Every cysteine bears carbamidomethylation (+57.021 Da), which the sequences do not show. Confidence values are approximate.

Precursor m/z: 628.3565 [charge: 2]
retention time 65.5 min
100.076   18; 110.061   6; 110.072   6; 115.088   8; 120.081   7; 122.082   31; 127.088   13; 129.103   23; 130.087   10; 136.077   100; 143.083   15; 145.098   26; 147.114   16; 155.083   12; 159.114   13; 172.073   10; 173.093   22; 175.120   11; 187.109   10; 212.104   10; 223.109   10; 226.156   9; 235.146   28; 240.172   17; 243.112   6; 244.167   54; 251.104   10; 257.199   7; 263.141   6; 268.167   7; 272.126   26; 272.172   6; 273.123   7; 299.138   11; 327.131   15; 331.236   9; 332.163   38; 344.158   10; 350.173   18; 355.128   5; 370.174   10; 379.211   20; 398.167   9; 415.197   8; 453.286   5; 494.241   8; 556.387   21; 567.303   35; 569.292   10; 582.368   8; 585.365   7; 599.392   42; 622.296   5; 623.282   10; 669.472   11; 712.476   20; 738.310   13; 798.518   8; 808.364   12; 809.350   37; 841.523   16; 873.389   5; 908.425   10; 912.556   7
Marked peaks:
y1-H2O	129.103
y1-NH3	130.087
a2	145.098
y1	147.114
b2-H2O	155.083
b2	173.093
b3-H2O	212.104
GNA internal	243.112
TGN internal	273.123
b4-NH3	327.131
y3	331.236
b4	344.158
b5-NH3	398.167
b5	415.197
LPK(+43.01)A internal	453.286
y5-NH3	582.368
y5	599.392
y6	712.476
y7	841.523
y8	912.556
Proposed peptide: ATGNAELPK(+43.01)ALK
Est. probability: 90%
Elemental formula: C54H94N16O18
Calculated monoisotopic mass: 1254.6932 Da
Matched intensity: 28%
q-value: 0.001
Source protein: Hemelipoglycoprotein, putative (IscW_ISCW021709, B7Q406)
Position in protein: 1417-1428
Order not shown by the fragments: A1-T2, G3-N4, P8-K9, A10-L11

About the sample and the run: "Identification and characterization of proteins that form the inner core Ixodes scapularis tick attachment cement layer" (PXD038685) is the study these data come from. Organisms in this study: Ixodes scapularis and Oryctolagus cuniculus. Sample conditions: extract: urea protein extract, trypsin digest. Cleaved with trypsin. Spectra from Q Exactive HF.